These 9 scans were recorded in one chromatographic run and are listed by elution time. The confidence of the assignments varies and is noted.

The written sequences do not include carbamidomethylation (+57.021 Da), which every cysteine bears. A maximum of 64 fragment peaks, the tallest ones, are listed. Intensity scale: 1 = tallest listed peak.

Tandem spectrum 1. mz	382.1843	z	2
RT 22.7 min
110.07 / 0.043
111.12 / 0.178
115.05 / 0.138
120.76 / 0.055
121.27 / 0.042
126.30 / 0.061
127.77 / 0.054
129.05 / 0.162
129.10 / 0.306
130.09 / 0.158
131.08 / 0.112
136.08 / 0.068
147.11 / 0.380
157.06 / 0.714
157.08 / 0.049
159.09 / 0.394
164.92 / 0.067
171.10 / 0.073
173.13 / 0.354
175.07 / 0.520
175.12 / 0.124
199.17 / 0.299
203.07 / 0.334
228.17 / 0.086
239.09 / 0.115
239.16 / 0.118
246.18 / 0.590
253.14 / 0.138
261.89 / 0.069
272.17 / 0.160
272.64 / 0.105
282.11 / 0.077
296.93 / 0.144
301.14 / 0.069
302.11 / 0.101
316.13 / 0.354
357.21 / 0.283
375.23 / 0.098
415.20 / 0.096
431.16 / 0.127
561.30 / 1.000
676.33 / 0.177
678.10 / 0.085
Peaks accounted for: 147.11 = y1, 246.18 = y2, 375.23 = y3, 561.30 = y4, 676.33 = y5, 203.07 = b2, 129.10 = y1-H2O, 130.09 = y1-NH3, 228.17 = y2-H2O, 357.21 = y3-H2O, 272.64 = y4-NH3++, 175.07 = a2, 302.11 = DW internal, 316.13 = WE internal, 415.20 = WEV internal, 431.16 = DWE internal, 159.09 = W immonium
Shortlist:
  SDWEVK, 0.99
Calculated mass: 762.3548 Da | Intensity explained: 59%

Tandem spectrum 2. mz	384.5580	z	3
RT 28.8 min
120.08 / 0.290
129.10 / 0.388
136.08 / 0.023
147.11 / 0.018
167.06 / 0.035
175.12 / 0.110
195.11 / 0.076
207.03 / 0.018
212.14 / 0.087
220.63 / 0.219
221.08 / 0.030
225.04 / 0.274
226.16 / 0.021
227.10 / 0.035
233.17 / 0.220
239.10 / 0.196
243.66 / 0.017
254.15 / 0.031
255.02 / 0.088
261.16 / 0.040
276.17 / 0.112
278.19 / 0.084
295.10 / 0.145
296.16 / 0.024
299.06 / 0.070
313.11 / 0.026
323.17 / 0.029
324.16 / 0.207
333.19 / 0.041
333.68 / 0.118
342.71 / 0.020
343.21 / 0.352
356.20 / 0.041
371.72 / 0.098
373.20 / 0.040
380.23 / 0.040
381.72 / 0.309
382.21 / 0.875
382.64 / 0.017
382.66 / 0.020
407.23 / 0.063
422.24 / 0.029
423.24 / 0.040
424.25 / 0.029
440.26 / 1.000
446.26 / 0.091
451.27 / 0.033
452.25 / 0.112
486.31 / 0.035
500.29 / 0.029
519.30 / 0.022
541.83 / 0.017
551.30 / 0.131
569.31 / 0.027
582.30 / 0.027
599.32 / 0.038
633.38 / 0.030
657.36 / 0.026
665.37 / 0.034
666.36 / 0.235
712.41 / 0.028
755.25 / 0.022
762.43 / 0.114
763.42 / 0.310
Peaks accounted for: 175.12 = y1, 343.21 = y3, 440.26 = y4, 220.63 = y4++, 569.31 = y5, 666.36 = y6, 333.68 = y6++, 763.42 = y7, 382.21 = y7++, 446.26 = y8++, 261.16 = b2, 486.31 = b4, 243.66 = b4++, 712.41 = b6, 423.24 = y4-NH3, 233.17 = a2, 195.11 = PP internal, 226.16 = KP internal, 227.10 = PQ(+0.98) internal, 276.17 = FK internal, 324.16 = PPQ(+0.98) internal, 452.25 = KPPQ(+0.98) internal, 120.08 = F immonium
Shortlist:
  LFKPPQ(+0.98)PPAR, 0.99
Calculated mass: 1150.6499 Da | Intensity explained: 62%

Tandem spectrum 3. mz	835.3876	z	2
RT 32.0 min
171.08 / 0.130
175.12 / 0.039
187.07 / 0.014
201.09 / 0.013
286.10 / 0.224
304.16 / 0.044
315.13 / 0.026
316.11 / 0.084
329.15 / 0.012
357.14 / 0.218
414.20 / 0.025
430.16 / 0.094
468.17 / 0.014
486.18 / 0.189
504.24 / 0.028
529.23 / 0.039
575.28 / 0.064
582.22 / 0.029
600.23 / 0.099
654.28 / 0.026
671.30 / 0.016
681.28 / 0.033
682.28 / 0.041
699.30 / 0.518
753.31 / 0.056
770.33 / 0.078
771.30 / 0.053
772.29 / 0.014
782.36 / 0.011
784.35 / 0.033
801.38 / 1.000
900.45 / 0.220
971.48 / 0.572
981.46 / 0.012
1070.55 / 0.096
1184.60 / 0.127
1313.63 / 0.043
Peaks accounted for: 175.12 = y1, 304.16 = y2, 504.24 = y4, 575.28 = y5, 801.38 = y7, 900.45 = y8, 971.48 = y9, 1070.55 = y10, 1184.60 = y11, 1313.63 = y12, 171.08 = b1, 286.10 = b2, 357.14 = b3, 486.18 = b4, 600.23 = b5, 699.30 = b6, 770.33 = b7, 784.35 = y7-NH3, 468.17 = b4-H2O, 582.22 = b5-H2O, 681.28 = b6-H2O, 753.31 = b7-NH3, 329.15 = a3, 671.30 = a6, 187.07 = DA internal, 201.09 = AE internal, 315.13 = AEN internal, 316.11 = DAE internal, 414.20 = AENV internal, 430.16 = DAEN internal
Shortlist:
  (+42.01)-QDAENVAVPEAAEER, 0.99
Calculated mass: 1668.7591 Da | Intensity explained: 95%

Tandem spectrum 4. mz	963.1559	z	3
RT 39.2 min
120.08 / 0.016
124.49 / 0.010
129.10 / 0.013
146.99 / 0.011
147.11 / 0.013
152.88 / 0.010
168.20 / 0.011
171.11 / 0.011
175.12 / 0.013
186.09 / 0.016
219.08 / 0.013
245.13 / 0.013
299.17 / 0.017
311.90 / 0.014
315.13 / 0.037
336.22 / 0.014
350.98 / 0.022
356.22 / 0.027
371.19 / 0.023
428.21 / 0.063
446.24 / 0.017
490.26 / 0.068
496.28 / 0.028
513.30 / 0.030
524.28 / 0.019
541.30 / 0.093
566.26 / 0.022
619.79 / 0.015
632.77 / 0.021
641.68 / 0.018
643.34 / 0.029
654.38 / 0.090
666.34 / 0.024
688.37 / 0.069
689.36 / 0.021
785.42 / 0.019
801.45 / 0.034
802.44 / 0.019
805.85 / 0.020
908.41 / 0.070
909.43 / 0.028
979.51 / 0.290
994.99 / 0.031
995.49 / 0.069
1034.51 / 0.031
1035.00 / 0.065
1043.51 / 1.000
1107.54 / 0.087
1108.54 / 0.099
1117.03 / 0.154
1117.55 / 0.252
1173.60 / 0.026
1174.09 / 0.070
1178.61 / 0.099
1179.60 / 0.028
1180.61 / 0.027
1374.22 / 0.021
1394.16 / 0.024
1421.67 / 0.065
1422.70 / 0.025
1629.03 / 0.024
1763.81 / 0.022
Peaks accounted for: 175.12 = y1, 979.51 = y9, 490.26 = y9++, 1178.61 = y12, 1421.67 = y14, 994.99 = y19++, 1043.51 = y20++, 1117.03 = y21++, 1173.60 = y22++, 171.11 = b2, 299.17 = b3, 428.21 = b4, 541.30 = b5, 654.38 = b6, 801.45 = b7, 1034.51 = y20-H2O++, 1035.00 = y20-NH3++, 1108.54 = y21-NH3++, 513.30 = a5, 186.09 = GQ internal, 315.13 = GQE internal, 356.22 = ELL internal, 371.19 = QEL internal, 566.26 = PPQEN internal, 120.08 = F immonium, 995.49 = y19++ isotope, 1174.09 = y22++ isotope
Shortlist:
  IGQELLFPPQENVQDAGAPGGHTQNLR as its M+1 isotope, 0.90
Calculated mass: 2885.4420 Da | Intensity explained: 70%

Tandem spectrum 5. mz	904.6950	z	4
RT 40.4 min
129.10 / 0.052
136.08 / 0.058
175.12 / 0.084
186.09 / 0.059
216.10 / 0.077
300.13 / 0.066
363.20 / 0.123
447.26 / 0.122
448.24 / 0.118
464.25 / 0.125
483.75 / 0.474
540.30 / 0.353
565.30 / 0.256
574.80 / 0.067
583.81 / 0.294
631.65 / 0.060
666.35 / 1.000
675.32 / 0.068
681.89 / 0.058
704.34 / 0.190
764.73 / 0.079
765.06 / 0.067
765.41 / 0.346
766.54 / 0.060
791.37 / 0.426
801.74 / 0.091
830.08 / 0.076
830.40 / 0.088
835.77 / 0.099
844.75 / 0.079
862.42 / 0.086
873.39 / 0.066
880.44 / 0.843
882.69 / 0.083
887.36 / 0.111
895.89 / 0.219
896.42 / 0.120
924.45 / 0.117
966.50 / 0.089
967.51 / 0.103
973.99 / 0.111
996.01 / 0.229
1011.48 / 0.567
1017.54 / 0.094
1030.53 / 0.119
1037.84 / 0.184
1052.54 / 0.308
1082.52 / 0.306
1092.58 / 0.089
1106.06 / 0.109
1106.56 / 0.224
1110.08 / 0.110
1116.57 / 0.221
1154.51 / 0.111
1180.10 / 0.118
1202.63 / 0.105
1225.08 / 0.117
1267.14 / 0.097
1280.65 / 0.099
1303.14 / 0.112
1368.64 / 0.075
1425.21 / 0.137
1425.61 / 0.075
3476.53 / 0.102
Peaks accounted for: 175.12 = y1, 363.20 = y3, 464.25 = y4, 565.30 = y5, 666.35 = y6, 765.41 = y7, 880.44 = y8, 1011.48 = y9, 1082.52 = y10, 1303.14 = b25++, 862.42 = y8-H2O, 300.13 = GGGQ internal, 136.08 = Y immonium
Shortlist:
  (+42.01)-TERPVNSAALSPNYDHVVLGGGQEAMDVTTTSTR, 0.90
Calculated mass: 3614.7271 Da | Intensity explained: 37%

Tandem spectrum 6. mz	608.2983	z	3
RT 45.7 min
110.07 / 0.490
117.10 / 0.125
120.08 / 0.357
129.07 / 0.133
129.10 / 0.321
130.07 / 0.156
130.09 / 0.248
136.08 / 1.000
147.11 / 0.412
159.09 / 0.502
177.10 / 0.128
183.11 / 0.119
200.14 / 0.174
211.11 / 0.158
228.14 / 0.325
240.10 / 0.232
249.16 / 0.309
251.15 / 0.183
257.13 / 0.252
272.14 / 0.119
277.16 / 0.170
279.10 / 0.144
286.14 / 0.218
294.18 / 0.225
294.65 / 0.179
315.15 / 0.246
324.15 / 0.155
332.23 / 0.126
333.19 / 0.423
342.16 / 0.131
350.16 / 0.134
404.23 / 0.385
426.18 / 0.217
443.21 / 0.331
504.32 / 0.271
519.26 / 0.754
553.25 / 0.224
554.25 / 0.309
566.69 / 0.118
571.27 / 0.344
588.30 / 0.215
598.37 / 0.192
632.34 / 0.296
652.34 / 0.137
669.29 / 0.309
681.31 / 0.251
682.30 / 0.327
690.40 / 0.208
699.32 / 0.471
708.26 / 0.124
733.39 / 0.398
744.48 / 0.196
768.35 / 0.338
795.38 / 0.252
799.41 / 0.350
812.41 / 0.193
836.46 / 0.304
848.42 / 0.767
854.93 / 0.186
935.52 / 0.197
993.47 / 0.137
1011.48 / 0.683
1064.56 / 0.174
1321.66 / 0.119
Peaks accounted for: 147.11 = y1, 333.19 = y2, 404.23 = y3, 519.26 = y4, 632.34 = y5, 733.39 = y6, 848.42 = y7, 1011.48 = y8, 257.13 = b2, 443.21 = b3, 571.27 = b4, 699.32 = b5, 812.41 = b6, 129.10 = y1-H2O, 130.09 = y1-NH3, 993.47 = y8-H2O, 240.10 = b2-NH3, 426.18 = b3-NH3, 553.25 = b4-H2O, 681.31 = b5-H2O, 682.30 = b5-NH3, 795.38 = b6-NH3, 249.16 = LY-CO internal, 277.16 = LY internal, 279.10 = YD internal, 315.15 = QW internal, 136.08 = Y immonium, 159.09 = W immonium
Shortlist:
  QQWQQLYDTLN(+0.98)AWK, 0.99
Calculated mass: 1821.8686 Da | Intensity explained: 58%

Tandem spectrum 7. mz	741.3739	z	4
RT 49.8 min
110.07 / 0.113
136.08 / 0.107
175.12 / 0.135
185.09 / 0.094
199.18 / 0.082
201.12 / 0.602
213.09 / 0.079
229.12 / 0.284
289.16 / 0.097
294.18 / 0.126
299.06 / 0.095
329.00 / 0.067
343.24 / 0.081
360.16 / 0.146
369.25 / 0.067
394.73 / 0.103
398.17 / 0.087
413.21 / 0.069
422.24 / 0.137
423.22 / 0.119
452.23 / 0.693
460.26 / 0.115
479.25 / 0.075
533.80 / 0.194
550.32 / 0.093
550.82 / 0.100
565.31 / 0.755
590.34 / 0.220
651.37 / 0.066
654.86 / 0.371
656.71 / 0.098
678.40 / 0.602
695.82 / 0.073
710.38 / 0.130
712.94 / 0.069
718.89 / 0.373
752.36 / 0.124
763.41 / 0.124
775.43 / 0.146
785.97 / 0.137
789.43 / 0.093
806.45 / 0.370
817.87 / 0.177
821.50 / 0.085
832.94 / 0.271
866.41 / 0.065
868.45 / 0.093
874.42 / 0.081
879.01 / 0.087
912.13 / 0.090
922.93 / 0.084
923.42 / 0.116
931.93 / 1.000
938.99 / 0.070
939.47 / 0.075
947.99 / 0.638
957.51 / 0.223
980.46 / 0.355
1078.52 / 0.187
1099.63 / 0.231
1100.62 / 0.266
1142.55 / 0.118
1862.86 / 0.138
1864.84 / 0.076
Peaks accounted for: 175.12 = y1, 289.16 = y2, 452.23 = y3, 565.31 = y4, 678.40 = y5, 806.45 = y6, 1099.63 = y9, 550.32 = y9++, 229.12 = b2, 360.16 = b3, 874.42 = b15++, 1862.86 = b16, 931.93 = b16++, 980.46 = b17++, 1078.52 = b19++, 1142.55 = b20++, 789.43 = y6-NH3, 922.93 = b16-H2O++, 923.42 = b16-NH3++, 201.12 = a2, 185.09 = DP-CO internal, 213.09 = DP internal, 294.18 = PPV internal, 422.24 = PPVQ internal, 110.07 = H immonium, 136.08 = Y immonium, 550.82 = y9++ isotope
Shortlist:
  DLMLMSHLQDNIQHADPPVQILYNR as its M+1 isotope, 0.90
Calculated mass: 2960.4637 Da | Intensity explained: 57%

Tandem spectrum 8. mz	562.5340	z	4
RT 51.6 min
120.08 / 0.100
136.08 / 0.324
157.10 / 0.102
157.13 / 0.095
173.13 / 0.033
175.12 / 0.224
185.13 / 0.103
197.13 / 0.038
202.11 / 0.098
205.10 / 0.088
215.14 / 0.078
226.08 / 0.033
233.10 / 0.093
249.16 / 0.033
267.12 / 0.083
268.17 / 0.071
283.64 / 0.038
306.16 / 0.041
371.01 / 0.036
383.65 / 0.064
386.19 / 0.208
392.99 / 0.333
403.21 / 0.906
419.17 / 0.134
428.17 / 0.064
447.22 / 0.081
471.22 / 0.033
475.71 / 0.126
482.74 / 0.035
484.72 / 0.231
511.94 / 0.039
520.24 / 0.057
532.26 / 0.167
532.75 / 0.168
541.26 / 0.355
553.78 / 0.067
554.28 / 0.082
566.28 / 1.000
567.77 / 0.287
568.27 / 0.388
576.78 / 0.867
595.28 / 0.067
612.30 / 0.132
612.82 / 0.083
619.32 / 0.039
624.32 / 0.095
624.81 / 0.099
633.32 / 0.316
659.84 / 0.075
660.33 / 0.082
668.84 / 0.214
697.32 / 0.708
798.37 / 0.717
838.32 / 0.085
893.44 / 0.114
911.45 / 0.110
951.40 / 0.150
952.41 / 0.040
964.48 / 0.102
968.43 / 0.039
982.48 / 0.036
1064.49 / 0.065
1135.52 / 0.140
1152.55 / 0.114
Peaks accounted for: 175.12 = y1, 306.16 = y2, 403.21 = y3, 202.11 = y3++, 566.28 = y4, 283.64 = y4++, 697.32 = y5, 798.37 = y6, 911.45 = y7, 982.48 = y8, 428.17 = b7++, 968.43 = b8, 484.72 = b8++, 541.26 = b9++, 1152.55 = b10, 576.78 = b10++, 633.32 = b11++, 668.84 = b12++, 386.19 = y3-NH3, 893.44 = y7-H2O, 447.22 = y7-H2O++, 964.48 = y8-H2O, 482.74 = y8-H2O++, 226.08 = b2-NH3, 383.65 = b6-H2O++, 838.32 = b7-NH3, 419.17 = b7-H2O++, 951.40 = b8-NH3, 475.71 = b8-H2O++, 1064.49 = b9-NH3, 532.26 = b9-H2O++, 532.75 = b9-NH3++, 1135.52 = b10-NH3, 567.77 = b10-H2O++, 624.32 = b11-H2O++, 624.81 = b11-NH3++, 659.84 = b12-H2O++, 660.33 = b12-NH3++, 157.13 = AL-CO internal, 185.13 = AL internal, 197.13 = LT-H2O internal, 205.10 = TM-CO internal, 215.14 = LT internal, 233.10 = TM internal, 136.08 = Y immonium, 568.27 = b10-H2O++ isotope
Shortlist:
  QNEQM(+15.99)HALLAIALTMYPMR, 0.99
Calculated mass: 2246.1010 Da | Intensity explained: 87%

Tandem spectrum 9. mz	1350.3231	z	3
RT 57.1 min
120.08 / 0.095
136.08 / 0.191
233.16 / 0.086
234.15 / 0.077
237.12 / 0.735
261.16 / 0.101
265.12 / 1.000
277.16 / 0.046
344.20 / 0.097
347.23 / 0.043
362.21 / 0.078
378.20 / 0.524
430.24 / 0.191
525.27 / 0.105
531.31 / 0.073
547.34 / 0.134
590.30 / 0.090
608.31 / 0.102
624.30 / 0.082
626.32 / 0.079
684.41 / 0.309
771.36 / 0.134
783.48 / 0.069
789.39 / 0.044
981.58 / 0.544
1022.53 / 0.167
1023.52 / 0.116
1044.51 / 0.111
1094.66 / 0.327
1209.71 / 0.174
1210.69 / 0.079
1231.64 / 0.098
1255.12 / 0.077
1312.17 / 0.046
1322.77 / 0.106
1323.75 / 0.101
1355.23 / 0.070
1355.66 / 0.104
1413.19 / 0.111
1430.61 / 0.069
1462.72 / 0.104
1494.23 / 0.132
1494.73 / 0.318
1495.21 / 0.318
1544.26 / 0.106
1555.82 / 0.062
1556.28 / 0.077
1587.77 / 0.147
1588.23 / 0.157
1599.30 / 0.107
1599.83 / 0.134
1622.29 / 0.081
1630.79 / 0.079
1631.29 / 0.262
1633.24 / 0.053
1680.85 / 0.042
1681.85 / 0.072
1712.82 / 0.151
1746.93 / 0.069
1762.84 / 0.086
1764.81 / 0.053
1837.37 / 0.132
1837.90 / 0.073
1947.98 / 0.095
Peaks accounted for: 234.15 = y2, 347.23 = y3, 547.34 = y5, 684.41 = y6, 981.58 = y9, 1094.66 = y10, 1322.77 = y12, 1947.98 = y17, 1255.12 = y22++, 1494.23 = y26++, 1630.79 = y29++, 1762.84 = y31++, 265.12 = b2, 378.20 = b3, 525.27 = b4, 626.32 = b5, 789.39 = b6, 1022.53 = y18-NH3++, 1622.29 = y29-NH3++, 608.31 = b5-H2O, 1044.51 = b9-H2O, 237.12 = a2, 233.16 = LF-CO internal, 261.16 = LF internal, 277.16 = YL internal, 344.20 = LFT-H2O internal, 362.21 = LFT internal, 120.08 = F immonium, 136.08 = Y immonium, 1494.73 = y26++ isotope, 1631.29 = y29++ isotope
Shortlist:
  TYLFTYSSVYDSISMETLSDM(+15.99)FELDLPTVHSIISK, 0.80
  TYLFTYSSVYDSISM(+15.99)ETLSDMFELDLPTVHSIISK, 0.05
The doubt is over which residue is modified.

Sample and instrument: The material is from Homo sapiens. Peptides were generated by digestion with trypsin. Spectra were acquired by HCD fragmentation.